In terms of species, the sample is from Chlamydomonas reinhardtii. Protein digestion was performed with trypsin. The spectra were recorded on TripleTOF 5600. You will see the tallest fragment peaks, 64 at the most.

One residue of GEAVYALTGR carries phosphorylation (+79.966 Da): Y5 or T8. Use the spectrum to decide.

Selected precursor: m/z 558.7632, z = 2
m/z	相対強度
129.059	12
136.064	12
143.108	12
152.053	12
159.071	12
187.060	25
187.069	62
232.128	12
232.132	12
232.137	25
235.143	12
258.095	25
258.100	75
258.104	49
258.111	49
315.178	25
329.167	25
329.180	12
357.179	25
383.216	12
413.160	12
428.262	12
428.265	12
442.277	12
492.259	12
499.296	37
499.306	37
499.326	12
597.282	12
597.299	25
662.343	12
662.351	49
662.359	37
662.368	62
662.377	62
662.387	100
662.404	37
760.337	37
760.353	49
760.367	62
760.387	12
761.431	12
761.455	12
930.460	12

T8 carries the modification: GEAVYALT[+79.9663]GR. The modification must be on T8, not on Y5, to fit y3 at 413.160 and y5 at 597.282.

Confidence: 99%
Marked peaks:
mz,ion
187.069,b2
232.137,y2
258.111,b3
315.178,y3-H3PO4
357.179,b4
413.160,y3
428.262,y4-H3PO4
499.296,y5-H3PO4
597.282,y5
662.359,y6-H3PO4
760.337,y6
761.431,y7-H3PO4
930.460,y8